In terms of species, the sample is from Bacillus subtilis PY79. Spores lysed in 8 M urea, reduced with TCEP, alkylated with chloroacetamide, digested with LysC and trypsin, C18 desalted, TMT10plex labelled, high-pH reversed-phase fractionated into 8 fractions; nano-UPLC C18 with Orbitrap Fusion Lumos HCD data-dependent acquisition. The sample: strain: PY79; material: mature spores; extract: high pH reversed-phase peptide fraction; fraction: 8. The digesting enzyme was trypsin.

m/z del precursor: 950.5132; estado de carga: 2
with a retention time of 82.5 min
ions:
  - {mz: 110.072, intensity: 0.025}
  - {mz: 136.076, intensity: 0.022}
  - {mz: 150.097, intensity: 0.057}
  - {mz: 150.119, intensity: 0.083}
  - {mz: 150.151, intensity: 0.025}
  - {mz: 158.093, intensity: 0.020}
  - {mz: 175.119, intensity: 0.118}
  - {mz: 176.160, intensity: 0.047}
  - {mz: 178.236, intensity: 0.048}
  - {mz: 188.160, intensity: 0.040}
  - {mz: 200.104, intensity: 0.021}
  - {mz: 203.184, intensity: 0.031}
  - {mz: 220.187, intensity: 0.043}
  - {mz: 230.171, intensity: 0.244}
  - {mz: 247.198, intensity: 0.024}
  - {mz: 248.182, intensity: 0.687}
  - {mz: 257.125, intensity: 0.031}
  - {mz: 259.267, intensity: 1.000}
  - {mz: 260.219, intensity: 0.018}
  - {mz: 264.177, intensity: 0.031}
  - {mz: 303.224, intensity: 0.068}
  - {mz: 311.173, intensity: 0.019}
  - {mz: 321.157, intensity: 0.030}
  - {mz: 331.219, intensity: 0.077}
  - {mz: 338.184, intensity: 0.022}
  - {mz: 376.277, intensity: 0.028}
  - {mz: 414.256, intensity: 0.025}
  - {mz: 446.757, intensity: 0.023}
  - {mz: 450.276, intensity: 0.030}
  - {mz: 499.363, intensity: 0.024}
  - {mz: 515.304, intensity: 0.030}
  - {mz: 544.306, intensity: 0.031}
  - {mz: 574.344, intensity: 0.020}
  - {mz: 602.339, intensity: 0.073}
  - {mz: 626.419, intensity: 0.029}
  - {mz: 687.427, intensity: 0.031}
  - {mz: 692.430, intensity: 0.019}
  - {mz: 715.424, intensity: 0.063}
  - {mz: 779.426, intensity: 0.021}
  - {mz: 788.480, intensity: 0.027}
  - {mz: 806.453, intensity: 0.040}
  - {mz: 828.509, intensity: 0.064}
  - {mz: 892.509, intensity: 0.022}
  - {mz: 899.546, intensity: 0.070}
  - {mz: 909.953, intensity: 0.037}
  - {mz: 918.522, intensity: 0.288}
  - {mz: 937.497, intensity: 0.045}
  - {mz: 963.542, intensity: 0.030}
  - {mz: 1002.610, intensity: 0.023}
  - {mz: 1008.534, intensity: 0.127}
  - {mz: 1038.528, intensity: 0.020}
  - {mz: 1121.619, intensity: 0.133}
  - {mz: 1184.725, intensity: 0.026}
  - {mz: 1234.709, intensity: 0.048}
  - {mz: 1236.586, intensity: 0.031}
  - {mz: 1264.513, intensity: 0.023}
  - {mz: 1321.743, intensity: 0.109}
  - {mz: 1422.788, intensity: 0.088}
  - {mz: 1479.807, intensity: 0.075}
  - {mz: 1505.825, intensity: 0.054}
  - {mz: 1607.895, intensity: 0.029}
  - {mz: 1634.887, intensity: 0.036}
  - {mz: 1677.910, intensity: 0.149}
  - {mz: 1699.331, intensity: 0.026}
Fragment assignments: 175.119 (y1), 338.184 (y2), 806.453 (y8), 937.497 (y9), 1008.534 (y10), 1121.619 (y11), 1234.709 (y12), 1321.743 (y13), 1422.788 (y14), 331.219 (b1), 779.426 (b5), 892.509 (b6), 963.542 (b7), 158.093 (y1-NH3), 321.157 (y2-NH3), 1505.825 (y15-CH4SO), 414.256 (b2-CH4SO), 515.304 (b3-CH4SO), 602.339 (b4-CH4SO), 715.424 (b5-CH4SO), 828.509 (b6-CH4SO), 899.546 (b7-CH4SO), 303.224 (a1), 918.522 (prec-CH4SO^2+), 200.104 (int. AGA), 257.125 (int. GAGA), 136.076 (imm. Y), 230.171 (whole tag)
Likeliest peptide: (tmt)-TM(ox)TSLLAMGAGALVYR
Confidence: 99%
Also possible: -
Modifications: a TMT 6/10/11-plex tag on the N-terminus and oxidation on M2
Molecular formula: C80[13C]4H143N20[15N]O24S2
Calculated monoisotopic mass: 1899.0161 Da
Mass error: -2.2 ppm
Explained intensity: 40%
Bonds covered: 10 of 15
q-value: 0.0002
From protein: Uncharacterized protein YrzQ (yrzQ, C0H461)
Measured neutral mass: 1899.012 Da